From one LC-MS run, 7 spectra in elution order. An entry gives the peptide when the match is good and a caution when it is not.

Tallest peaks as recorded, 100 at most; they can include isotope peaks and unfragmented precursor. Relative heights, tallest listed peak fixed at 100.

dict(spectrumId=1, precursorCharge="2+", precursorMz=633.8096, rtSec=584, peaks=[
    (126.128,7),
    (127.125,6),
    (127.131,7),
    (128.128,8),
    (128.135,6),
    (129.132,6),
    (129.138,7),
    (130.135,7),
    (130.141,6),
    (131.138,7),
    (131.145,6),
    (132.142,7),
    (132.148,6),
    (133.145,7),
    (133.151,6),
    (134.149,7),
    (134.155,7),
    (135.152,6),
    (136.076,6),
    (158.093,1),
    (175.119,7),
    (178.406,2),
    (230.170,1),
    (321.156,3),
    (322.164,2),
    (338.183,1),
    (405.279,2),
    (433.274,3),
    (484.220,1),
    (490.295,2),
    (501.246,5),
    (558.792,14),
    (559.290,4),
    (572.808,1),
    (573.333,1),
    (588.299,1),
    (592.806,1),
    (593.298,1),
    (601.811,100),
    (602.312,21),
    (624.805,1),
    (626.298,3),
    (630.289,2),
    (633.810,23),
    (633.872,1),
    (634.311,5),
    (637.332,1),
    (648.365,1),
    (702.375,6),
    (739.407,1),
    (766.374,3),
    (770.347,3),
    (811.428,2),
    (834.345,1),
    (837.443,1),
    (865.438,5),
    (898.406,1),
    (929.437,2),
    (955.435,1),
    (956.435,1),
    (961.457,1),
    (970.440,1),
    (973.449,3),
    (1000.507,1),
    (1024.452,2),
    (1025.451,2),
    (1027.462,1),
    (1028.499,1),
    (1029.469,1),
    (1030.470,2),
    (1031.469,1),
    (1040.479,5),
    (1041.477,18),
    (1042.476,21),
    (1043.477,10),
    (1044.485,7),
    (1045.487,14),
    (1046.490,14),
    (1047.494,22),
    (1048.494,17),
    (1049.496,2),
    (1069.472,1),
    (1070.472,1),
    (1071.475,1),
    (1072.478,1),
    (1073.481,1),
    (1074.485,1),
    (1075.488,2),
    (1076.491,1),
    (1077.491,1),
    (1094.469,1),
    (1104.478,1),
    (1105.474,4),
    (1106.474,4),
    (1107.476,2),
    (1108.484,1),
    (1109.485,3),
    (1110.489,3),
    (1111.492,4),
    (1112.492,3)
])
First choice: (+304.21)-QGM(+15.99)EYYR
Posterior probability: 90%
Calculated monoisotopic mass: 1265.6035 Da
Taxon: Homo sapiens
Precursor neutral mass: 1265.605 Da
Marked peaks:
175.119 y1
338.183 y2
501.246 y3
630.289 y4
834.345 y6
433.274 b1
490.295 b2
637.332 b3
766.374 b4
929.437 b5
158.093 y1-NH3
321.156 y2-NH3
484.220 y3-NH3
770.347 y6-CH4SO
573.333 b3-CH4SO
702.375 b4-CH4SO
865.438 b5-CH4SO
1028.499 b6-CH4SO
405.279 a1
601.811 precursor-CH4SO++
624.805 precursor-H2O++
633.810 precursor++
136.076 Imm-Y
126.128 reporter
127.125 reporter
127.131 reporter
128.128 reporter
128.135 reporter
129.132 reporter
129.138 reporter
130.135 reporter
130.141 reporter
131.138 reporter
131.145 reporter
132.142 reporter
132.148 reporter
133.145 reporter
133.151 reporter
134.149 reporter
134.155 reporter
135.152 reporter
602.312 precursor-CH4SO++ isotope
634.311 precursor++ isotope

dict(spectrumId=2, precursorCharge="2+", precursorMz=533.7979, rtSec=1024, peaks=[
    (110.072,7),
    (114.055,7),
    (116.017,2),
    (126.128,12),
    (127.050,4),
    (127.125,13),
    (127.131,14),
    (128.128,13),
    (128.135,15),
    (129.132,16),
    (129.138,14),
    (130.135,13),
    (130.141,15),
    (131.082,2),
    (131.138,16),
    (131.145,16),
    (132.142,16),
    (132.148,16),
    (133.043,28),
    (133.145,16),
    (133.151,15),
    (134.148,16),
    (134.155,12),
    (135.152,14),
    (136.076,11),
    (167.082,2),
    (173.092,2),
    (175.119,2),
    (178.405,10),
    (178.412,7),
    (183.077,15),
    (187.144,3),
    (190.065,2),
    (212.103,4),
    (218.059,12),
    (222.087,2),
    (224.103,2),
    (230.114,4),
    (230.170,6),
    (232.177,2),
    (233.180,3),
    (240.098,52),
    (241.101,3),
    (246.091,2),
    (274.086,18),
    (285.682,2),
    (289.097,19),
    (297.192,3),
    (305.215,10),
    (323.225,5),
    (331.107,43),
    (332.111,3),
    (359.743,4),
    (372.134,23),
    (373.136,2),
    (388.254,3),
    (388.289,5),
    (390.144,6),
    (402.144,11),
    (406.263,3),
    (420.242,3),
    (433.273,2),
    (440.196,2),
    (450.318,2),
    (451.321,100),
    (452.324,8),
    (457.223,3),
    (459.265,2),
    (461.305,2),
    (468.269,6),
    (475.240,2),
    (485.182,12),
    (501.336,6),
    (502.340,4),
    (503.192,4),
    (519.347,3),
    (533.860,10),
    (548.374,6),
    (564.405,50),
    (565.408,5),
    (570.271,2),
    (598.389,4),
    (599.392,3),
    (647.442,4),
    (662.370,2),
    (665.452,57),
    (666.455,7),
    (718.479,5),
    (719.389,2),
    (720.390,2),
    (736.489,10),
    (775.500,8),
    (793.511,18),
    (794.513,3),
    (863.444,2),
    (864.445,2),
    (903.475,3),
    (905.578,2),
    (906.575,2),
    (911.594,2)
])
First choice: (+42.01)-AC(+57.02)GATLK(+304.21)
Posterior probability: 99%
Calculated monoisotopic mass: 1065.5813 Da
Precursor neutral mass: 1065.581 Da
Marked peaks:
451.321 y1
564.405 y2
665.452 y3
736.489 y4
793.511 y5
114.055 b1
274.086 b2
331.107 b3
402.144 b4
503.192 b5
647.442 y3-H2O
718.479 y4-H2O
359.743 y4-H2O++
775.500 y5-H2O
388.254 y5-H2O++
468.269 y6-H2O++
485.182 b5-H2O
246.091 a2
173.092 int AT
190.065 int C(+57.02)G-CO
212.103 int GAT-H2O
218.059 int C(+57.02)G
230.114 int GAT
289.097 int C(+57.02)GA
390.144 int C(+57.02)GAT
133.043 Imm-C(cam)
305.215 intact tag
126.128 reporter
127.125 reporter
127.131 reporter
128.128 reporter
128.135 reporter
129.132 reporter
129.138 reporter
130.135 reporter
130.141 reporter
131.138 reporter
131.145 reporter
132.142 reporter
132.148 reporter
133.145 reporter
133.151 reporter
134.148 reporter
134.155 reporter
135.152 reporter
332.111 b3 isotope
452.324 y1 isotope
565.408 y2 isotope
666.455 y3 isotope
794.513 y5 isotope

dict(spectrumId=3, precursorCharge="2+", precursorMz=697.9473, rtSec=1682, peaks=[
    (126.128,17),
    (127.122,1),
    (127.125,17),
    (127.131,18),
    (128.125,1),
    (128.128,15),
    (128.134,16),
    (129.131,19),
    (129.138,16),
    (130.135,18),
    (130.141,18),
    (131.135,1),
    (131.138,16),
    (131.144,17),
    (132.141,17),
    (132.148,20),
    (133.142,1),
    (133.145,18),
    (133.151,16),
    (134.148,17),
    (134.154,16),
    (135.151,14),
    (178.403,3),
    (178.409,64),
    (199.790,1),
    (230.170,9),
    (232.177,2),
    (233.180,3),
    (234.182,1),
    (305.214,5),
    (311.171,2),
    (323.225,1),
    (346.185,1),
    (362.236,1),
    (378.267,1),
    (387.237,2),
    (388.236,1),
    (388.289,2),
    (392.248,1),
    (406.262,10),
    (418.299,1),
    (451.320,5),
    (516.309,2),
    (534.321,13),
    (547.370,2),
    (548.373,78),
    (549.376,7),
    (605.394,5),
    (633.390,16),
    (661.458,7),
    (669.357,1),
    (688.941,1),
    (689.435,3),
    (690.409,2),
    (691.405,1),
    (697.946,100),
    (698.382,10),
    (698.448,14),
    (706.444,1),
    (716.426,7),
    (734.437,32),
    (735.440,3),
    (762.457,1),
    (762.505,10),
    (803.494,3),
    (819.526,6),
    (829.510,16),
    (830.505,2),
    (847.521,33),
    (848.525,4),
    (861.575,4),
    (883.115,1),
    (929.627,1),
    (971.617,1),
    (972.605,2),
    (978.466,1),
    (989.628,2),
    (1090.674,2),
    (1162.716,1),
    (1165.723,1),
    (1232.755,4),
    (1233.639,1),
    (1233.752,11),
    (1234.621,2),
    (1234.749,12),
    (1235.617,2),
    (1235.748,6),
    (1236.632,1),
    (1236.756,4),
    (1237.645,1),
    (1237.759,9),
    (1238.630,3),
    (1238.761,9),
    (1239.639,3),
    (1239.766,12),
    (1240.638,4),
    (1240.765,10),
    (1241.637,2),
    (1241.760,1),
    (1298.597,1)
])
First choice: (+304.21)-TQISLPK(+304.21)
Posterior probability: 65%
Precursor neutral mass: 1393.880 Da
Marked peaks:
451.320 y1
548.373 y2
661.458 y3
861.575 y5
989.628 y6
406.262 b1
534.321 b2
734.437 b4
847.521 b5
971.617 y6-H2O
972.605 y6-NH3
516.309 b2-H2O
716.426 b4-H2O
829.510 b5-H2O
378.267 a1
706.444 a4
819.526 a5
688.941 precursor-H2O++
689.435 precursor-NH3++
697.946 precursor++
305.214 intact tag
126.128 reporter
127.122 reporter
127.125 reporter
127.131 reporter
128.125 reporter
128.128 reporter
128.134 reporter
129.131 reporter
129.138 reporter
130.135 reporter
130.141 reporter
131.135 reporter
131.138 reporter
131.144 reporter
132.141 reporter
132.148 reporter
133.142 reporter
133.145 reporter
133.151 reporter
134.148 reporter
134.154 reporter
135.151 reporter
549.376 y2 isotope
698.448 precursor++ isotope
735.440 b4 isotope
848.525 b5 isotope

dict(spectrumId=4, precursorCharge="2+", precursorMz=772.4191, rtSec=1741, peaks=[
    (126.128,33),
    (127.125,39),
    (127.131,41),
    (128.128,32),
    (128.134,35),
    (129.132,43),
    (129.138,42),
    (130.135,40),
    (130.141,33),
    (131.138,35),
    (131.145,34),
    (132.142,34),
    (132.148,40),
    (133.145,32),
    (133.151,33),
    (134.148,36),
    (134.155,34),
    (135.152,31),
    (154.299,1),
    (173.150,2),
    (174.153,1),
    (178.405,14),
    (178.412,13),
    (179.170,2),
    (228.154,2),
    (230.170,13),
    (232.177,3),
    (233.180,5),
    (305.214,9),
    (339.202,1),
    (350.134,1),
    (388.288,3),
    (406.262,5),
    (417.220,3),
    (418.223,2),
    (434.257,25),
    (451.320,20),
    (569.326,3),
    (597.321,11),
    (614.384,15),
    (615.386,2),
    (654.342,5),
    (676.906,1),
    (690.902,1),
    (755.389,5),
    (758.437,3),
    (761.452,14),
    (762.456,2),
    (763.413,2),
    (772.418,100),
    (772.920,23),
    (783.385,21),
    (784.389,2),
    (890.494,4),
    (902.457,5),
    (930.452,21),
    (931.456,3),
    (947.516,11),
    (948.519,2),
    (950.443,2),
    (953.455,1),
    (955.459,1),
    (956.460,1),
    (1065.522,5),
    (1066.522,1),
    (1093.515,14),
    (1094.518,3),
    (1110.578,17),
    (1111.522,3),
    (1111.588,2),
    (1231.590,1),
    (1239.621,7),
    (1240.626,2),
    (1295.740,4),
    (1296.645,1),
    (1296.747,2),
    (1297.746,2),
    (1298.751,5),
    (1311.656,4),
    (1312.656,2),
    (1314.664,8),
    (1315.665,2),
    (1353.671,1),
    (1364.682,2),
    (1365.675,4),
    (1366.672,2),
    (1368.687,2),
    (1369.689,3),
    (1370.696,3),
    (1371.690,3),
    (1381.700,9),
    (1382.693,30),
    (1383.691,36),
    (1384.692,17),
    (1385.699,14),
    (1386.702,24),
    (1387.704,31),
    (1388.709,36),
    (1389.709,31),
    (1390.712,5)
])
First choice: (+304.21)-EYGEFYK(+304.21)
Posterior probability: 99%
Calculated monoisotopic mass: 1542.8215 Da
Precursor neutral mass: 1542.824 Da
Marked peaks:
451.320 y1
614.384 y2
761.452 y3
890.494 y4
947.516 y5
1110.578 y6
434.257 b1
597.321 b2
654.342 b3
783.385 b4
930.452 b5
1093.515 b6
406.262 a1
569.326 a2
755.389 a4
902.457 a5
1065.522 a6
763.413 precursor-H2O++
772.418 precursor++
350.134 int YGE
305.214 intact tag
126.128 reporter
127.125 reporter
127.131 reporter
128.128 reporter
128.134 reporter
129.132 reporter
129.138 reporter
130.135 reporter
130.141 reporter
131.138 reporter
131.145 reporter
132.142 reporter
132.148 reporter
133.145 reporter
133.151 reporter
134.148 reporter
134.155 reporter
135.152 reporter
615.386 y2 isotope
762.456 y3 isotope
772.920 precursor++ isotope
784.389 b4 isotope
931.456 b5 isotope
948.519 y5 isotope
1066.522 a6 isotope
1094.518 b6 isotope
1111.588 y6 isotope

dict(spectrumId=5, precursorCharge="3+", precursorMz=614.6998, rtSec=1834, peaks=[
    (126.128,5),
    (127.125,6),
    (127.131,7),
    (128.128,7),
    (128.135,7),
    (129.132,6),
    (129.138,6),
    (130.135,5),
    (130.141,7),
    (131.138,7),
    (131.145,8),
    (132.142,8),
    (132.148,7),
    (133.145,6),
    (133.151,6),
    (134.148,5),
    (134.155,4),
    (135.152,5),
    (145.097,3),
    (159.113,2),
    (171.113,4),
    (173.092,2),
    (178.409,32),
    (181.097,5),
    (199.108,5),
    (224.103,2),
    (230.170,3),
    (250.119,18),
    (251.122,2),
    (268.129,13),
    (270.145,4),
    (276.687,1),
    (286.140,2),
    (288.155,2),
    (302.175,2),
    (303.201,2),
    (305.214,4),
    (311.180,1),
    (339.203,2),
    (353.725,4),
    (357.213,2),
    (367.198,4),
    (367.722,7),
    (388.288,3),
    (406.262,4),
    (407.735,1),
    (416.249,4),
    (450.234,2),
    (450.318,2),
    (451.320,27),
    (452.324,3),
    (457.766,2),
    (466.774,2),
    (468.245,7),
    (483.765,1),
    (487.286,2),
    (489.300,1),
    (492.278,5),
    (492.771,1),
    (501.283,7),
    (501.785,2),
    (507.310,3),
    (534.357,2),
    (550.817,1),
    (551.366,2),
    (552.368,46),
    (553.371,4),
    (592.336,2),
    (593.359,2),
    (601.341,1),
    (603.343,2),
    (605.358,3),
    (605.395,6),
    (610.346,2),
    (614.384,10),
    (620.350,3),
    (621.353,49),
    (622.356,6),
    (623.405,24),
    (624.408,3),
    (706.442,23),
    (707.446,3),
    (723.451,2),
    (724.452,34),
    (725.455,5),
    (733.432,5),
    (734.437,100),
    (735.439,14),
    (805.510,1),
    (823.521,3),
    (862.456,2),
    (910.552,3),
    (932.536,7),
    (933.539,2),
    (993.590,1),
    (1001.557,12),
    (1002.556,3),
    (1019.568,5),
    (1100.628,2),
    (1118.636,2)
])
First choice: (+304.21)-TTNLPTSVTATK(+304.21)
Posterior probability: 99%
Calculated monoisotopic mass: 1841.0755 Da
Taxon: Homo sapiens
Precursor neutral mass: 1841.078 Da
Marked peaks:
451.320 y1
552.368 y2
276.687 y2++
623.405 y3
724.452 y4
823.521 y5
910.552 y6
406.262 b1
507.310 b2
621.353 b3
734.437 b4
932.536 b6
1019.568 b7
1118.636 b8
534.357 y2-H2O
605.395 y3-H2O
303.201 y3-H2O++
706.442 y4-H2O
353.725 y4-H2O++
805.510 y5-H2O
993.590 y7-H2O
489.300 b2-H2O
603.343 b3-H2O
1001.557 b7-H2O
1100.628 b8-H2O
593.359 a3
145.097 int TA-CO
171.113 int PT-CO
173.092 int TA
181.097 int PT-H2O
199.108 int PT
268.129 int PTS-H2O
270.145 int TSV-H2O
286.140 int PTS
288.155 int TSV
305.214 intact tag
126.128 reporter
127.125 reporter
127.131 reporter
128.128 reporter
128.135 reporter
129.132 reporter
129.138 reporter
130.135 reporter
130.141 reporter
131.138 reporter
131.145 reporter
132.142 reporter
132.148 reporter
133.145 reporter
133.151 reporter
134.148 reporter
134.155 reporter
135.152 reporter
452.324 y1 isotope
553.371 y2 isotope
622.356 b3 isotope
624.408 y3 isotope
707.446 y4-H2O isotope
725.455 y4 isotope
735.439 b4 isotope
933.539 b6 isotope
1002.556 b7-H2O isotope

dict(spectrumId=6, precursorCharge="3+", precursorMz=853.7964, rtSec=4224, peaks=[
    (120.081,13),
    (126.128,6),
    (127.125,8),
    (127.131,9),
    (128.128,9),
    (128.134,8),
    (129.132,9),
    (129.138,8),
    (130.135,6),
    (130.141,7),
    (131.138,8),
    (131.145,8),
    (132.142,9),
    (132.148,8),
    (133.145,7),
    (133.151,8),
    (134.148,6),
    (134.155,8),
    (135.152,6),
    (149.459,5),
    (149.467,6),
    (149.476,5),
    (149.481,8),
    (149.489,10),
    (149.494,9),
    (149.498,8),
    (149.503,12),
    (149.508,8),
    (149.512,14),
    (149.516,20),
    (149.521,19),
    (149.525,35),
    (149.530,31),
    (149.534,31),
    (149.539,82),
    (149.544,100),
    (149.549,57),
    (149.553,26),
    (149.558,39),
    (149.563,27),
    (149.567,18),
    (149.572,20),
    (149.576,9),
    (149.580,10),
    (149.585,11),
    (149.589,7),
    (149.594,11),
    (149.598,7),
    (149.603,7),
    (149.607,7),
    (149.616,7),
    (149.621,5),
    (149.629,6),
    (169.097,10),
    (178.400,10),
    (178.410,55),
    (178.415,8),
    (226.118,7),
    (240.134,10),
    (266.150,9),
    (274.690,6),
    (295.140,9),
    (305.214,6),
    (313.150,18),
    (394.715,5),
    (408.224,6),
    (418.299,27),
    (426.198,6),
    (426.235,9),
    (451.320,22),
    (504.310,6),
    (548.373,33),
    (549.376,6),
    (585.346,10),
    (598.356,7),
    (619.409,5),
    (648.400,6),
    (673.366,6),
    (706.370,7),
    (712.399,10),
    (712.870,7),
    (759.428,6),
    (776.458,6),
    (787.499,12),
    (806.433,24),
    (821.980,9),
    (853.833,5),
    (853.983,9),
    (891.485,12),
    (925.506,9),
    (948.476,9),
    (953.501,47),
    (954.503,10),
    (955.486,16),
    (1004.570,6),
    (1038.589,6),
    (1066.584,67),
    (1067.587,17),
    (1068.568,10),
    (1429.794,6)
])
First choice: (+304.21)-AQTGSGFLPSQLLDQNM(+15.99)K(+304.21)
Posterior probability: 99%
Calculated monoisotopic mass: 2558.3660 Da
Taxon: Homo sapiens
Precursor neutral mass: 2558.367 Da
Marked peaks:
451.320 y1
598.356 y2
712.399 y3
955.486 y5
1068.568 y6
504.310 b2
806.433 b6
953.501 b7
1066.584 b8
648.400 y3-CH4SO
776.458 y4-CH4SO
891.485 y5-CH4SO
1004.570 y6-CH4SO
1429.794 y10-CH4SO
925.506 a7
1038.589 a8
120.081 Imm-F
305.214 intact tag
126.128 reporter
127.125 reporter
127.131 reporter
128.128 reporter
128.134 reporter
129.132 reporter
129.138 reporter
130.135 reporter
130.141 reporter
131.138 reporter
131.145 reporter
132.142 reporter
132.148 reporter
133.145 reporter
133.151 reporter
134.148 reporter
134.155 reporter
135.152 reporter
954.503 b7 isotope
1067.587 b8 isotope

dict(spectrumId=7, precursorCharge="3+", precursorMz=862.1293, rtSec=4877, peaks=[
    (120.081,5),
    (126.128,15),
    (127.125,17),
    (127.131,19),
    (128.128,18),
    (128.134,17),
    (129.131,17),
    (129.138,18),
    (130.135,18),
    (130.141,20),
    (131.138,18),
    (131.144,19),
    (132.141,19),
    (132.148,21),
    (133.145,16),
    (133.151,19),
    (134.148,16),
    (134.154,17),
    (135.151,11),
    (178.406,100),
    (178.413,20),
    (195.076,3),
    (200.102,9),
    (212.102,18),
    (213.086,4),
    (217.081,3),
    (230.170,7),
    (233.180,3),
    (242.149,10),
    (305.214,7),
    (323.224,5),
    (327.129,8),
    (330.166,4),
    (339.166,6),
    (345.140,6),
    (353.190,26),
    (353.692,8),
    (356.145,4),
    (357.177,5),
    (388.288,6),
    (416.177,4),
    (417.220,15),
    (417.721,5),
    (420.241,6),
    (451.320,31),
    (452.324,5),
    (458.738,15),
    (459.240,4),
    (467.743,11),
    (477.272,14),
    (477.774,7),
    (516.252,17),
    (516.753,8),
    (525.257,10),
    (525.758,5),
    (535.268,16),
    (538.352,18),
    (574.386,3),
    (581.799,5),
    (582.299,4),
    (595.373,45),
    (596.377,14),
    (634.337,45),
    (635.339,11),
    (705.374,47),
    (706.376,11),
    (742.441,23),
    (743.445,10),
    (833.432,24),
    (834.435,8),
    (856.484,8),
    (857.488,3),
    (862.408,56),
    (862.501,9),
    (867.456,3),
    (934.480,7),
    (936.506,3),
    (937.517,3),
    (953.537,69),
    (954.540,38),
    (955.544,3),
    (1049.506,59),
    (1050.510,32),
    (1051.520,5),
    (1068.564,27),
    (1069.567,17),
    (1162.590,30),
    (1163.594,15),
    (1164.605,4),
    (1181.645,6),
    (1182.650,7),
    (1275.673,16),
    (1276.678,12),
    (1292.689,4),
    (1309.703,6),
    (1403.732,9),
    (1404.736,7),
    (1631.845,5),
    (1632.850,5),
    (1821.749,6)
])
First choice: (+304.21)-DDVAQTDLLQIDPNFGSK(+304.21)
Posterior probability: 99%
Calculated monoisotopic mass: 2583.3677 Da
Taxon: Homo sapiens
Precursor neutral mass: 2583.366 Da
Marked peaks:
451.320 y1
538.352 y2
595.373 y3
742.441 y4
856.484 y5
953.537 y6
477.272 y6++
1068.564 y7
1181.645 y8
1309.703 y9
420.241 b1
535.268 b2
634.337 b3
705.374 b4
833.432 b5
934.480 b6
1049.506 b7
1162.590 b8
1275.673 b9
1403.732 b10
1631.845 b12
936.506 y6-NH3
1292.689 y9-NH3
200.102 int AQ
212.102 int PN
213.086 int DP
217.081 int TD
242.149 int LQ
327.129 int DPN
330.166 int TDL
345.140 int QTD
357.177 int QID
416.177 int AQTD
120.081 Imm-F
305.214 intact tag
126.128 reporter
127.125 reporter
127.131 reporter
128.128 reporter
128.134 reporter
129.131 reporter
129.138 reporter
130.135 reporter
130.141 reporter
131.138 reporter
131.144 reporter
132.141 reporter
132.148 reporter
133.145 reporter
133.151 reporter
134.148 reporter
134.154 reporter
135.151 reporter
452.324 y1 isotope
477.774 y6++ isotope
596.377 y3 isotope
635.339 b3 isotope
706.376 b4 isotope
743.445 y4 isotope
834.435 b5 isotope
857.488 y5 isotope
937.517 y6-NH3 isotope
954.540 y6 isotope
955.544 y6 2nd isotope
1050.510 b7 isotope
1051.520 b7 2nd isotope
1069.567 y7 isotope
1163.594 b8 isotope
1164.605 b8 2nd isotope
1182.650 y8 isotope
1276.678 b9 isotope
1404.736 b10 isotope
1632.850 b12 isotope

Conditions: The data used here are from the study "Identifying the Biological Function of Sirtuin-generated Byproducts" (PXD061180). organism=Homo sapiens. Experimental condition: strain: HCT116; material: cell lysate; extract: soluble fraction after 48-58 °C heat gradient; multiplexed treatments: water control, O-acetyl-ADP-ribose, ADP-ribose, nicotinamide, NAD, AMP (1 mM each). The protease here was trypsin. Fragmentation by HCD; spectra measured on Orbitrap Fusion Lumos.